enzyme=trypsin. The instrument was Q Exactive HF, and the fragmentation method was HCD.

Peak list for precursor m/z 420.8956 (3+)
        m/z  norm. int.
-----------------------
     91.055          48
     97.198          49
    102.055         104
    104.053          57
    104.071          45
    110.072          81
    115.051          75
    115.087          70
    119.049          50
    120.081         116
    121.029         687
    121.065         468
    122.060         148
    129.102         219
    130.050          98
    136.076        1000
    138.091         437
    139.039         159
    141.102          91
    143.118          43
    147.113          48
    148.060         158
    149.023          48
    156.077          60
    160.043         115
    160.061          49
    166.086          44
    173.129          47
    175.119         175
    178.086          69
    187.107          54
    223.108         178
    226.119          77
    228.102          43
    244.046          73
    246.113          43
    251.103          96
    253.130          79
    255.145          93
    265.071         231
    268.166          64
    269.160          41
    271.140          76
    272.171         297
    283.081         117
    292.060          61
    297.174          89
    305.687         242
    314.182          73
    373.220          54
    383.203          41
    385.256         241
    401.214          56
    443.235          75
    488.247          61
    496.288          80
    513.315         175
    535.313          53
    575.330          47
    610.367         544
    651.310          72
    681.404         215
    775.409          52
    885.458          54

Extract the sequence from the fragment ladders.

Since the precursor at m/z 420.8956 has charge 3+, its neutral mass is 1259.665 Da.

From the C-terminus, the y series, with water plus one proton (19.018) as its origin:
y1 175.119: +156.101 = R
y2 272.171: +97.052 = P
y3 385.256: +113.085 = L/I
y4 513.315: +128.059 = Q
y5 610.367: +97.052 = P
y6 681.404: +71.037 = A
Spacing between the final y ion and MH+: 579.27 = a gap, left open

From the N-terminus, the b series, with one proton (1.007) as its origin:
b2 251.103: +250.096 = a mass that would fit S + Y
b? 651.310: +400.207 = a gap, left open

Given the precursor mass, the b ion at 251.103 and the y ion at 681.404 break bonds that are 329.17 apart: a gap, left open

From these steps alone: [250.096 Da][329.17 Da]APQLPR. Leu and Ile weigh the same, so both are written L.

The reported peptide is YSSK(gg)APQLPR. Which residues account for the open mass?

250.096: YS, 250.095 by calculation
329.17: SK(gg), 329.170 by calculation
Peptide mass: 1259.662 Da (calculated).

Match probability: 0.99
Assignments: {"imm Y": 136.076, "y1": 175.119, "a2": 223.108, "PQ internal": 226.119, "b2": 251.103, "y2-NH3": 255.145, "y2": 272.171, "y5-NH3^2+": 297.174, "y5^2+": 305.687, "K(gg)A internal": 314.182, "SK(gg)A-H2O internal": 383.203, "y3": 385.256, "SK(gg)A internal": 401.214, "SSK(gg)A internal": 488.247, "y4-NH3": 496.288, "y4": 513.315, "y5": 610.367, "b5": 651.310, "y6": 681.404}